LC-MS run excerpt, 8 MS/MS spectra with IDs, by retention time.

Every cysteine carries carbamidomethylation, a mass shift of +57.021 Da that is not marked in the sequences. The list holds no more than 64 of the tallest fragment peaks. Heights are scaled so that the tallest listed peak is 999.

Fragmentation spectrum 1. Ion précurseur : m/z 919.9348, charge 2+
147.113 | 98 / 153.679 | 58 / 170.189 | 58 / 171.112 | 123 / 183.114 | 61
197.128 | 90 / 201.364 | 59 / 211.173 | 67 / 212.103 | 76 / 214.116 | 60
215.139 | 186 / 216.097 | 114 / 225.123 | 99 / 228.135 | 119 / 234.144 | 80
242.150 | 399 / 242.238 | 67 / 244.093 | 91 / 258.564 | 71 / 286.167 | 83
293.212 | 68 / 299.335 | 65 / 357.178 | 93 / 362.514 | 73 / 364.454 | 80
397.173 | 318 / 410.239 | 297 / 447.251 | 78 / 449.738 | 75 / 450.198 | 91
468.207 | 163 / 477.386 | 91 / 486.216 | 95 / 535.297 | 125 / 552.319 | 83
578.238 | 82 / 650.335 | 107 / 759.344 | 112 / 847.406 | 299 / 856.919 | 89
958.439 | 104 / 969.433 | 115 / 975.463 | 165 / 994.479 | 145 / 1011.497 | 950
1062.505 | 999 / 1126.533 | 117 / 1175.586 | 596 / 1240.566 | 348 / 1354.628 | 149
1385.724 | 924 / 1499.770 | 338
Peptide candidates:
  EIDGALNDPYTDSTLSK (probable)
Monoisotopic mass: 1837.8582 Da
Intensity explained: 30%
Measured neutral mass: 1837.855 Da
Ion assignments: y9 = 1011.497, y11 = 1240.566, b4-H2O = 397.173, a2 = 215.139, b5-H2O = 468.207, y9-NH3 = 994.479, y10 = 1126.533, y6 = 650.335, b2-H2O = 225.123, y1 = 147.113, b5 = 486.216, internal IDGA = 357.178, internal DGA = 244.093, y2 = 234.144
Likely interfering peptide: IGAVNPILSQGNIDATEK, 2+, precursor 920.50. Ions: b2 = 171.112, b3 = 242.150, y10 = 1062.505, y11 = 1175.586, y13 = 1385.724, y14 = 1499.770

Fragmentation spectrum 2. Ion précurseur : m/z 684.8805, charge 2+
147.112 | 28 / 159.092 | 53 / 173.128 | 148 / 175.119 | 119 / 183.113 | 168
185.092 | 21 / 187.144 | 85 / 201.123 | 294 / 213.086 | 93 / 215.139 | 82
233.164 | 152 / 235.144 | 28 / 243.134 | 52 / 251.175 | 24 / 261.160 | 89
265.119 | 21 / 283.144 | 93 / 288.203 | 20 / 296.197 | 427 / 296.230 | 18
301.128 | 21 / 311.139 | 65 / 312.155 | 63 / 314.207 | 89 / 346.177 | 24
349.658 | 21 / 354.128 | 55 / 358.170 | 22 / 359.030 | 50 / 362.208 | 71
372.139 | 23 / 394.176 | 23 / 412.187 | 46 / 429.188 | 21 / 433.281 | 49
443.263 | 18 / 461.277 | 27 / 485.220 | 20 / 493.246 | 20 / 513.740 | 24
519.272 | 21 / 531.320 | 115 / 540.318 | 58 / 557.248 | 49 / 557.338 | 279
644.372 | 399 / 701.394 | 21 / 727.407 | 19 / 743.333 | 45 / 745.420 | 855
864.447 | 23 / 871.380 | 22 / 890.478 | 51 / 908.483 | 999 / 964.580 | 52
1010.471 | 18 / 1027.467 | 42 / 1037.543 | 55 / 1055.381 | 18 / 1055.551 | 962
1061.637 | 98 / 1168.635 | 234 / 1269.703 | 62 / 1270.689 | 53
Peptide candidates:
  VTIFYTSPTAIR (confident)
Monoisotopic mass: 1367.7449 Da
Intensity explained: 83%
Measured neutral mass: 1367.746 Da
Ion assignments: y8 = 908.483, y9 = 1055.551, y7 = 745.420, b3-H2O = 296.197, y6 = 644.372, b2 = 201.123, y5 = 557.338, y10 = 1168.635, b2-H2O = 183.113, internal IF-CO = 233.164, a2 = 173.128, y1 = 175.119, internal FY-CO = 283.144, internal IF = 261.160, b3 = 314.207, internal TI-CO = 187.144, internal TI = 215.139, internal TIF = 362.208, internal FY = 311.139, y5-NH3 = 540.318, y9-H2O = 1037.543, y8-H2O = 890.478, a4 = 433.281, internal FYT = 412.187, b4 = 461.277, internal FYT-H2O = 394.176, internal SP = 185.092, y9-H2O++ = 519.272, internal YT = 265.119, y2 = 288.203, y7-H2O = 727.407, b4-H2O = 443.263
Likely interfering peptide: YHQQWQPDVLYVDPPGPKPEVLK, 4+, precursor 684.11. Ions: y1 = 147.112, b2 = 301.128, b3 = 429.188, b4 = 557.248, b6 = 871.380, y9 = 964.580, y10 = 1061.637

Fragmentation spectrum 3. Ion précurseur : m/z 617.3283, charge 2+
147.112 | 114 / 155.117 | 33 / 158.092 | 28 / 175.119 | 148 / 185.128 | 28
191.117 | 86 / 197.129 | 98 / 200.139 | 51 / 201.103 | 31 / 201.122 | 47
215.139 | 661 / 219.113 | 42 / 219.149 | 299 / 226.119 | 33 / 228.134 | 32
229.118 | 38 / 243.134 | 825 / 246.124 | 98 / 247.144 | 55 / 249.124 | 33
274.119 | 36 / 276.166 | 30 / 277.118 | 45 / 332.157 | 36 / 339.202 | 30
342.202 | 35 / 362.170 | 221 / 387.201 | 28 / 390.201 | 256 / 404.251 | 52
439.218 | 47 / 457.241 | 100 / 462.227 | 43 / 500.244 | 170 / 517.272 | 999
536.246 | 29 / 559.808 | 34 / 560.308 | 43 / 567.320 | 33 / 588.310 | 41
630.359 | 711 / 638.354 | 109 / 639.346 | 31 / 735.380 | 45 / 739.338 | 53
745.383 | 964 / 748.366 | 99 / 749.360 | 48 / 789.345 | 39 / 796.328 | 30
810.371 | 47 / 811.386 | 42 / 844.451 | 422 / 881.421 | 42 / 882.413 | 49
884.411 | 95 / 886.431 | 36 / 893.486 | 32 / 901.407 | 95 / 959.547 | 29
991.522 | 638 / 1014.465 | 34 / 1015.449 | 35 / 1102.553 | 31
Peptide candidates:
  LEFVDLPASSR (confident)
Monoisotopic mass: 1232.6401 Da
Intensity explained: 75%
Measured neutral mass: 1232.642 Da
Ion assignments: y5 = 517.272, y7 = 745.383, b2 = 243.134, y6 = 630.359, a2 = 215.139, y9 = 991.522, y8 = 844.451, internal FV-CO = 219.149, b3 = 390.201, internal FVD = 362.170, y5-NH3 = 500.244, y1 = 175.119, internal FV = 247.144, internal DL-CO = 201.122, internal EF = 277.118, internal DL = 229.118, y3-NH3 = 332.157, internal EF-CO = 249.124, y10-H2O = 1102.553, y1-NH3 = 158.092

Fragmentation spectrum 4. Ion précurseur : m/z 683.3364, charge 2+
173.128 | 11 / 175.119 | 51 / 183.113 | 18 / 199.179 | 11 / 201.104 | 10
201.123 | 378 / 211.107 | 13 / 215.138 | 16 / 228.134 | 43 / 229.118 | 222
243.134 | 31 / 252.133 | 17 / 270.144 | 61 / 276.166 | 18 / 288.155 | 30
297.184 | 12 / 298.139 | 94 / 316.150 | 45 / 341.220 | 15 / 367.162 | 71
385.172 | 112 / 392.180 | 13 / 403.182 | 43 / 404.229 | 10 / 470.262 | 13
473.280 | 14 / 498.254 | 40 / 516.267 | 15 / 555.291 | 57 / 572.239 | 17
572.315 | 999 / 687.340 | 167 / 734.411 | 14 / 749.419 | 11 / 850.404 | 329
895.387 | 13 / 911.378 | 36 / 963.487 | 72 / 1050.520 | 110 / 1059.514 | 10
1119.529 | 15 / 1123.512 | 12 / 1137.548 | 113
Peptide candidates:
  DLSSLYDPAQTR (confident)
Monoisotopic mass: 1364.6572 Da
Intensity explained: 86%
Measured neutral mass: 1364.658 Da
Ion assignments: y5 = 572.315, a2 = 201.123, y7 = 850.404, b2 = 229.118, y6 = 687.340, y10 = 1137.548, b4-H2O = 385.172, y9 = 1050.520, b3-H2O = 298.139, y8 = 963.487, y5-NH3 = 555.291, y1 = 175.119, b3 = 316.150, b4 = 403.182, b5-H2O = 498.254, a3 = 288.155, y2 = 276.166, b5 = 516.267, internal LYD = 392.180, b2-H2O = 211.107, y3 = 404.229

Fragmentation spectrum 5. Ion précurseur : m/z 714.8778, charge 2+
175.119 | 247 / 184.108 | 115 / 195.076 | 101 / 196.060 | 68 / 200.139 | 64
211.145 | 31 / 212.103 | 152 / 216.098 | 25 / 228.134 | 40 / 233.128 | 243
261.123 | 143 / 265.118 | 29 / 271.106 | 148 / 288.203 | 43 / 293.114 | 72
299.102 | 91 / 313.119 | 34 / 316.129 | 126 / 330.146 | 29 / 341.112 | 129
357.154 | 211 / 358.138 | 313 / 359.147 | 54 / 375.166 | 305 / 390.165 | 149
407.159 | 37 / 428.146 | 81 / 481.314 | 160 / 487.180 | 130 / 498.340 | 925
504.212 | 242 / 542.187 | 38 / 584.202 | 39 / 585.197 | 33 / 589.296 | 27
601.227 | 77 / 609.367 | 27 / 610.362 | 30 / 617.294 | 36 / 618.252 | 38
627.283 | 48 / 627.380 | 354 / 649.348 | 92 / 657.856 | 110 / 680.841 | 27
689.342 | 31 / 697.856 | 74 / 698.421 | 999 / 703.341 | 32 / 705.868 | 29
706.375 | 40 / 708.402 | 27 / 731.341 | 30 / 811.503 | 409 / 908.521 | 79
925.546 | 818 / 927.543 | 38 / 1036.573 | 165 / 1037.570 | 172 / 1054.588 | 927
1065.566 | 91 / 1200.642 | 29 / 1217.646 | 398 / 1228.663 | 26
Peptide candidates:
  NPYENLAEPLIR (confident)
Monoisotopic mass: 1427.7409 Da
Intensity explained: 86%
Measured neutral mass: 1427.741 Da
Ion assignments: y6 = 698.421, y9 = 1054.588, y4 = 498.340, y8 = 925.546, y7 = 811.503, y10 = 1217.646, y5 = 627.380, b3-NH3 = 358.138, b3 = 375.166, y1 = 175.119, internal PY-CO = 233.128, b4 = 504.212, b3-H2O = 357.154, y9-NH3 = 1037.570, y9-H2O = 1036.573, y4-NH3 = 481.314, b2 = 212.103, internal PYE = 390.165, internal PY = 261.123, b4-NH3 = 487.180, a2 = 184.108, y11++ = 657.856, b2-NH3 = 195.076, y11-NH3++ = 649.348, y8-NH3 = 908.521, b5-NH3 = 601.227, internal YE = 293.114, internal NL-CO = 200.139, y2 = 288.203, parent-H2O++ 13C = 706.375, internal NL = 228.134, b5 = 618.252, internal PYENL = 617.294, a6 = 703.341, internal PL = 211.145, b6 = 731.341, y5-NH3 = 610.362, parent-H2O++ = 705.868, internal YE-CO = 265.118, y5-H2O = 609.367

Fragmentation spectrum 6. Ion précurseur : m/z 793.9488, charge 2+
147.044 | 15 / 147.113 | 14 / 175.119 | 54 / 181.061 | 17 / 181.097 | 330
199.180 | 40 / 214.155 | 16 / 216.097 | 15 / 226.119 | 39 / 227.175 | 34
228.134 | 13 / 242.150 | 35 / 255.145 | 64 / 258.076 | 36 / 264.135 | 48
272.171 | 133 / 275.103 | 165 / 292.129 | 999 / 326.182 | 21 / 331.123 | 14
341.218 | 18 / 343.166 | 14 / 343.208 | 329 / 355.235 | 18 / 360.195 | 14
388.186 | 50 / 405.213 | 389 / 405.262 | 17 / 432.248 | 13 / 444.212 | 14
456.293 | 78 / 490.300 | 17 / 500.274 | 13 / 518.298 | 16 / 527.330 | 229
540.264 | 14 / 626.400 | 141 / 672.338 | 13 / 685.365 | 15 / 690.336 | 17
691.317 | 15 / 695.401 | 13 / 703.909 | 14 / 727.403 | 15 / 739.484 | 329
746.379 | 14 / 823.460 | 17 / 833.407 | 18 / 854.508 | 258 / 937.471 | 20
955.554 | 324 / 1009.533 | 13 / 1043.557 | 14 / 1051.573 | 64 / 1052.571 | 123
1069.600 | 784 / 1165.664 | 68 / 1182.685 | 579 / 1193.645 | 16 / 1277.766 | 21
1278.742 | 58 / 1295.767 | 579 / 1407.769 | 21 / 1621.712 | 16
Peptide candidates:
  YQLLNTDLVAIAPR (confident)
Monoisotopic mass: 1585.8828 Da
Intensity explained: 88%
Measured neutral mass: 1585.883 Da
Ion assignments: b2 = 292.129, y10 = 1069.600, y12 = 1295.767, y11 = 1182.685, b3 = 405.213, y3 = 343.208, y7 = 739.484, y9 = 955.554, y8 = 854.508, y5 = 527.330, b2-NH3 = 275.103, y6 = 626.400, y2 = 272.171, y10-NH3 = 1052.571, y4 = 456.293, y11-NH3 = 1165.664, y2-NH3 = 255.145, y12-NH3 = 1278.742, y1 = 175.119, b3-NH3 = 388.186, a2 = 264.135, internal LL-CO = 199.180, internal QL = 242.150, internal LL = 227.175, y12-H2O = 1277.766, y3-NH3 = 326.182, internal LLN = 341.218, internal QLL = 355.235, a4 = 490.300, internal QL-CO = 214.155, b4 = 518.298, internal NT = 216.097, y13-NH3++ = 703.909, internal NTD = 331.123, internal LN = 228.134

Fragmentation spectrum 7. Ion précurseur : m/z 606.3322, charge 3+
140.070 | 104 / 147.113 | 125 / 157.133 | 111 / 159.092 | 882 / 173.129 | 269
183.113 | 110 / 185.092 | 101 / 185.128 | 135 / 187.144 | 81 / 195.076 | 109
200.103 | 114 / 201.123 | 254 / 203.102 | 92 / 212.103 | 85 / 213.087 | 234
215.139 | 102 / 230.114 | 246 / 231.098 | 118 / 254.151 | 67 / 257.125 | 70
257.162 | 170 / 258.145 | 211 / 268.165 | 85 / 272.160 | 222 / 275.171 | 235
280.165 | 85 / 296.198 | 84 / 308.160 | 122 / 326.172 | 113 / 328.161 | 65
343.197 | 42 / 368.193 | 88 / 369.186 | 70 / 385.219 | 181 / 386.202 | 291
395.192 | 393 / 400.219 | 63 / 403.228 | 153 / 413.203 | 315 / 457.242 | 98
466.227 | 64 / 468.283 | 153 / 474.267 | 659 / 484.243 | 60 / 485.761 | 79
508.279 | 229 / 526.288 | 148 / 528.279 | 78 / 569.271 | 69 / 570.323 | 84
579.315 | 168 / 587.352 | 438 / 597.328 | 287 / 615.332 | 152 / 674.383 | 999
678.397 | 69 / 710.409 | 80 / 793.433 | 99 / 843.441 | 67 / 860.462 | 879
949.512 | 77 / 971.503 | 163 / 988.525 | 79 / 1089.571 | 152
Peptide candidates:
  ETLSLALTQWSLAQQK (confident)
Monoisotopic mass: 1815.9731 Da
Intensity explained: 80%
Measured neutral mass: 1815.975 Da
Ion assignments: y6 = 674.383, Imm-W = 159.092, y7 = 860.462, y4 = 474.267, y5 = 587.352, b4-H2O = 413.203, y3-NH3 = 386.202, b6-H2O = 597.328, internal LS-CO = 173.129, internal LS = 201.123, internal TQ = 230.114, y2 = 275.171, b2-H2O = 213.087, internal SLA = 272.160, y2-NH3 = 258.145, y3-H2O = 385.219, y2-H2O = 257.162, y8-NH3 = 971.503, y3 = 403.228, b6 = 615.332, y9 = 1089.571, b5-H2O = 526.288, internal LA = 185.128, y1 = 147.113, b2 = 231.098, internal AQ = 200.103, b3-H2O = 326.172, internal LA-CO = 157.133, internal LS-H2O = 183.113, internal TL = 215.139, y4-NH3 = 457.242, a2 = 203.102, internal TQ-H2O = 212.103, y5-NH3 = 570.323, internal TL-CO = 187.144, b7-H2O = 710.409, y8 = 988.525, y8-H2O++ = 485.761, internal QQ = 257.125, internal SLA-H2O = 254.151, y7-NH3 = 843.441, internal AQQ = 328.161, internal SLAQ = 400.219, internal LTQ = 343.197

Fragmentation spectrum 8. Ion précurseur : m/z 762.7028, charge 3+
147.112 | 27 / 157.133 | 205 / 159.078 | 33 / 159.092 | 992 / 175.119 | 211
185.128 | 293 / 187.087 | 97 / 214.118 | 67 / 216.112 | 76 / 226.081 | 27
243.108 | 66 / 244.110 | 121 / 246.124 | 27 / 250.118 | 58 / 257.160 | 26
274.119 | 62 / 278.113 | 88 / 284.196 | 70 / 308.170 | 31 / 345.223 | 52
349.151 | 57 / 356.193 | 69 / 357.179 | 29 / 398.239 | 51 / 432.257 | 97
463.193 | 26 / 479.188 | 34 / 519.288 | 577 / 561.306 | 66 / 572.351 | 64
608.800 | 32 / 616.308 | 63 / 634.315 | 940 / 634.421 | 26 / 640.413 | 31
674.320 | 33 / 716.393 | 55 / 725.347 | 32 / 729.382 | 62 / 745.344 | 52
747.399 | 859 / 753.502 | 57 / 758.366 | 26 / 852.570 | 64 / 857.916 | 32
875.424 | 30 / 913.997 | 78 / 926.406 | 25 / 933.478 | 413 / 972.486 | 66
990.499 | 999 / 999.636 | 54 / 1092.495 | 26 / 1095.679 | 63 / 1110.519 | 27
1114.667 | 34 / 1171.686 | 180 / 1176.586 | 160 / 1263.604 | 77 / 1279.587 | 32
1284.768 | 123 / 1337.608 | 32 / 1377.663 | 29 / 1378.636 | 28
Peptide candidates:
  ALVNYNSFNSWGWLDSSAVR (confident)
Monoisotopic mass: 2285.0865 Da
Intensity explained: 82%
Measured neutral mass: 2285.087 Da
Ion assignments: y9 = 990.499, Imm-W = 159.092, y6 = 634.315, y7 = 747.399, y5 = 519.288, y8 = 933.478, b2 = 185.128, y1 = 175.119, a2 = 157.133, y10 = 1176.586, internal WG = 244.110, y4 = 432.257, internal NY = 278.113, y11 = 1263.604, internal WG-CO = 216.112, b3 = 284.196, internal VN = 214.118, b5 = 561.306, y9-H2O = 972.486, y6-H2O = 616.308, y7-H2O = 729.382, internal SW = 274.119, internal NY-CO = 250.118, internal NSF = 349.151, b7-NH3 = 745.344, y3 = 345.223, b4 = 398.239, internal NYNS = 479.188, internal SA = 159.078, y12 = 1377.663, internal SW-CO = 246.124, b10 = 1110.519, internal NSFN = 463.193, y2-NH3 = 257.160

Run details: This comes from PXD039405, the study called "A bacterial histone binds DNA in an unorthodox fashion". Recorded for this sample: organism: Bdellovibrio bacteriovorus; material: cells; extract: whole cell extract; method: Q Exactive, HCD, 120 min gradient. Protease used: trypsin. Fragment ions were generated by HCD.